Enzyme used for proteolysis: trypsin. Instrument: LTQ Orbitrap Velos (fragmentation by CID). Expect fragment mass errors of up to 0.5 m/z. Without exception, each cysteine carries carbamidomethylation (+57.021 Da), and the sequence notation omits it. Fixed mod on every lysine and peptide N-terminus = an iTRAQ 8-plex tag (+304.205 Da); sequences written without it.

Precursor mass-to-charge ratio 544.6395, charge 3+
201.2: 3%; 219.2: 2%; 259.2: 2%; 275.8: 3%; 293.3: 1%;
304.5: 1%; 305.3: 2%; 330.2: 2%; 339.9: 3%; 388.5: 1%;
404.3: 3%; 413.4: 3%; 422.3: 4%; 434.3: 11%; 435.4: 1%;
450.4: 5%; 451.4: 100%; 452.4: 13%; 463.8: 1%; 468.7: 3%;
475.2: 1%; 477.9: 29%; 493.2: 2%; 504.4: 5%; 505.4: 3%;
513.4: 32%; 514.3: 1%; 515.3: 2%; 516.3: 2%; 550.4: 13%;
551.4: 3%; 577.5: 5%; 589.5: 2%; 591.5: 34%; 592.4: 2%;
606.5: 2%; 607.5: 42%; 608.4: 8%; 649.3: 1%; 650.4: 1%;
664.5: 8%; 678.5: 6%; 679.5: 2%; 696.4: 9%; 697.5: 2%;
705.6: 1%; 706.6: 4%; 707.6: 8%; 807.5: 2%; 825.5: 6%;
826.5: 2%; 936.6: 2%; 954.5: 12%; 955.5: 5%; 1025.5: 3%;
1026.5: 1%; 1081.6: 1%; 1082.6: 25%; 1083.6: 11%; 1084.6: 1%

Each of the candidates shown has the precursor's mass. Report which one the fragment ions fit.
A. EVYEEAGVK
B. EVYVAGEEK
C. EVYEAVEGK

The answer is A, EVYEEAGVK. The counts of b and y ions that match are 17 for A, 6 for B and 9 for C.

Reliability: 99%
Labelled peaks: [(451.4, "y1"), (607.5, "y3"), (591.5, "b8++"), (513.4, "b6++"), (477.9, "b5++"), (1082.6, "b7"), (550.4, "y2"), (452.4, "y1 isotope"), (954.5, "b5"), (434.3, "b1"), (1083.6, "b7 isotope"), (696.4, "b3"), (608.4, "y3 isotope"), (678.5, "y4"), (825.5, "b4"), (955.5, "b5 isotope"), (504.4, "b6-H2O++"), (1025.5, "b6"), (275.8, "y2++"), (551.4, "y2 isotope"), (339.9, "y4++"), (413.4, "b4++"), (697.5, "b3 isotope"), (589.5, "y3-H2O"), (826.5, "b4 isotope"), (679.5, "y4 isotope"), (1026.5, "b6 isotope"), (435.4, "b1 isotope")]